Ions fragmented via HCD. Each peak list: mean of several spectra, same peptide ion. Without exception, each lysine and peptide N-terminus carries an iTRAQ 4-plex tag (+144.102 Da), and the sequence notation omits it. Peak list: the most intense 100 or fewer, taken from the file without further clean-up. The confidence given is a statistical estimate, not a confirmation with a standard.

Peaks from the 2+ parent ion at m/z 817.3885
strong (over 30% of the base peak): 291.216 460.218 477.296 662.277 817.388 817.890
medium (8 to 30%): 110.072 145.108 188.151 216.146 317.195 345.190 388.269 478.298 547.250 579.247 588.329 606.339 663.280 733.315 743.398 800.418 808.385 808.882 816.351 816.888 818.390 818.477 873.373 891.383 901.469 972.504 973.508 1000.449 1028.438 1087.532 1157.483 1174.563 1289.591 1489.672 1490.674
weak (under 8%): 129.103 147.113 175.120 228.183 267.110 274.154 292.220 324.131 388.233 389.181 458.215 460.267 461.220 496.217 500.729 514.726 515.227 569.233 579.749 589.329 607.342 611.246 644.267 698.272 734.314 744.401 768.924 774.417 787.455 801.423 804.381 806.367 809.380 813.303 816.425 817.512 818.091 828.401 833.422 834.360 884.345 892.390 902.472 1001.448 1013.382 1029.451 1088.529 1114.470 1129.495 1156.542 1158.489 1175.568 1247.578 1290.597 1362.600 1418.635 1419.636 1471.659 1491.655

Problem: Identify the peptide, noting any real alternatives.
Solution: AEDSDATGHEWK
How sure: 99%

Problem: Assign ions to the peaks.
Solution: 110.072: imm(H), 145.108: whole tag, 188.151: a1, 216.146: b1, 267.110: HE internal, 291.216: y1, 292.220: y1 M+1, 317.195: a2, 324.131: GHE internal, 345.190: b2, 460.218: b3, 460.267: y2-17, 461.220: b3 M+1, 477.296: y2, 478.298: y2 M+1, 514.726: b9^2, 515.227: b9^2 M+1, 547.250: b4, 579.247: b10^2, 579.749: b10^2 M+1, 588.329: y3-18, 589.329: y3-18 M+1, 606.339: y3, 607.342: y3 M+1, 644.267: b5-18, 662.277: b5, 663.280: b5 M+1, 733.315: b6, 734.314: b6 M+1, 743.398: y4, 744.401: y4 M+1, 800.418: y5, 801.423: y5 M+1, 806.367: a7, 808.385: precursor-18^2, 808.882: precursor-18^2 M+1, 809.380: precursor-18^2 M+2, 817.388: precursor^2, 817.890: precursor^2 M+1, 818.390: precursor^2 M+2, 834.360: b7, 873.373: b8-18, 891.383: b8, 892.390: b8 M+1, 901.469: y6, 902.472: y6 M+1, 972.504: y7, 973.508: y7 M+1, 1000.449: a9, 1001.448: a9 M+1, 1028.438: b9, 1029.451: b9 M+1, 1087.532: y8, 1088.529: y8 M+1, 1129.495: a10, 1157.483: b10, 1158.489: b10 M+1, 1174.563: y9, 1175.568: y9 M+1, 1289.591: y10, 1290.597: y10 M+1, 1418.635: y11, 1419.636: y11 M+1

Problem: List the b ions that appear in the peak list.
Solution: b1, b2, b3, b4, b5, b6, b7, b8, b9 and b10.

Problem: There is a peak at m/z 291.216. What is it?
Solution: The identity of the m/z 291.216 peak is y1: the last residue (K), charge 1+.

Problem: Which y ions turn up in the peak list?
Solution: y1, y2, y3, y4, y5, y6, y7, y8, y9, y10 and y11.